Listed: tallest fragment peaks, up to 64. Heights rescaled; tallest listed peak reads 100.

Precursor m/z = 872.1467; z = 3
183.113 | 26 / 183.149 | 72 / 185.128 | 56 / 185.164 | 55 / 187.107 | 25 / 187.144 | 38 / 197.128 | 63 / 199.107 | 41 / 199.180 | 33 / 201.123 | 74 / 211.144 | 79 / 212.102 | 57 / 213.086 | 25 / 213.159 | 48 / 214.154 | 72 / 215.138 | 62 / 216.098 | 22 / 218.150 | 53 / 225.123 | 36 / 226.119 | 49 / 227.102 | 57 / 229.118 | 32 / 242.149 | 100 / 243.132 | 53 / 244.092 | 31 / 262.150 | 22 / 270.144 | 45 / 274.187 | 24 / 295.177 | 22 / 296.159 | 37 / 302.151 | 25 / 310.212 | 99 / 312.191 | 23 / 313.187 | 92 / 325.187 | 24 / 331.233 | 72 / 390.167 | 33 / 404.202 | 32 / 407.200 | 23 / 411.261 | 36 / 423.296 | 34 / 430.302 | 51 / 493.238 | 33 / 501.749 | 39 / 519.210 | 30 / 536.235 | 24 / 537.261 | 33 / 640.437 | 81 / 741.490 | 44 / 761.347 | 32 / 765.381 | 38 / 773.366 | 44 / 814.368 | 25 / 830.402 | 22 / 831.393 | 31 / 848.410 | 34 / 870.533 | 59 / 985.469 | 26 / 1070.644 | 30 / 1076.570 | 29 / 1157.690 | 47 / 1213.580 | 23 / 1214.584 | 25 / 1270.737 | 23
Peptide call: no peptide assigned

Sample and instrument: The protein sample was treated with trypsin for digestion. Fragmentation by HCD.